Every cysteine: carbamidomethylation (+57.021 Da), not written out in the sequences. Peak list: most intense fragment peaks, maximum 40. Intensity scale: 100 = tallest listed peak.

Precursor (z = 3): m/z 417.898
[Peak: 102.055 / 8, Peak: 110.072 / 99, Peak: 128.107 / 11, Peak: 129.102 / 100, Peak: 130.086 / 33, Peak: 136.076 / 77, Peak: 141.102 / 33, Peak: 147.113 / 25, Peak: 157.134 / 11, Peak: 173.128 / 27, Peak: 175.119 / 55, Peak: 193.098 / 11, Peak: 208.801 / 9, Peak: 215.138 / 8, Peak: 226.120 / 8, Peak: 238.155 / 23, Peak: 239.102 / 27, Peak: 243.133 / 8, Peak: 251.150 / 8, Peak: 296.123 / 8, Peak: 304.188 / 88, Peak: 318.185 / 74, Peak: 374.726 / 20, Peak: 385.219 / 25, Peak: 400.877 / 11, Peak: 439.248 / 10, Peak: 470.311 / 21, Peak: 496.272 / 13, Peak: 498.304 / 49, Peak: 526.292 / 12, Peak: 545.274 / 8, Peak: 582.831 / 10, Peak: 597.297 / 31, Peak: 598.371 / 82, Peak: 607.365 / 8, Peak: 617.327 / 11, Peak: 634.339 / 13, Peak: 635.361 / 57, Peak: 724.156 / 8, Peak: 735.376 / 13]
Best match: VREIHLENNK
Certainty: 99%
Other possibilities: nothing close
Modified residues: none
Calculated mass: 1250.6731 Da
Share of listed intensity explained: 48%
Backbone bonds with an ion: 7 of 9
Taxon: Homo sapiens
Measured neutral mass: 1250.672 Da
Identified fragments: 102.055 [imm. E], 110.072 [imm. H], 129.102 [y1-18], 130.086 [y1-17], 147.113 [y1], 318.185 [b5^2+], 374.726 [b6^2+], 385.219 [b3], 439.248 [b7^2+], 470.311 [a4], 496.272 [b8^2+], 498.304 [b4], 607.365 [a5], 617.327 [y5], 635.361 [b5]

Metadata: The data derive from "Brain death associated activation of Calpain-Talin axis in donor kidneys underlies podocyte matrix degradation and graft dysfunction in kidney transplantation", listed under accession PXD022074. The material is from Homo sapiens. The sample: run type: fraction series; material: kidney cortex biopsy, pooled; fraction: gel slice 19. Proteolytic enzyme: trypsin. Analysis was carried out on Q Exactive HF.